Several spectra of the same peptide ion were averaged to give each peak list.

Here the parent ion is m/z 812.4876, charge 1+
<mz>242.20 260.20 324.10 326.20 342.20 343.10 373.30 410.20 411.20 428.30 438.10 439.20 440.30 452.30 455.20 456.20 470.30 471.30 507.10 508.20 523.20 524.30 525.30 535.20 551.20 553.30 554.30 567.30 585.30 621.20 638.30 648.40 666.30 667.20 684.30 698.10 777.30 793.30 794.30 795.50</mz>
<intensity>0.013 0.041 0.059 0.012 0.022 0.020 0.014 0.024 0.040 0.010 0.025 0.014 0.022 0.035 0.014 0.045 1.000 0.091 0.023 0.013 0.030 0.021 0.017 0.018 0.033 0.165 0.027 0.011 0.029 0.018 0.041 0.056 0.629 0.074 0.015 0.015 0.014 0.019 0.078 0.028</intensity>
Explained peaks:
470.30: y4
585.30: y5 +D
553.30: b6
666.30: b7 +L
471.30: y4 isotope
554.30: b6 isotope
667.20: b7 isotope
Candidate: GGLDPLLK
How sure: high, 99%
Other contenders: nothing close
Molecular formula: C37H65N9O11
Matched intensity: 70%
From protein: Glutaredoxin 3 (grxC, P0AC62)
Order taken from the database: G1-L3, P5-L6

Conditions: Organism of origin: Escherichia coli. The spectra were recorded with CID fragmentation. Fragments were measured at unit resolution, so match them within 0.5 m/z.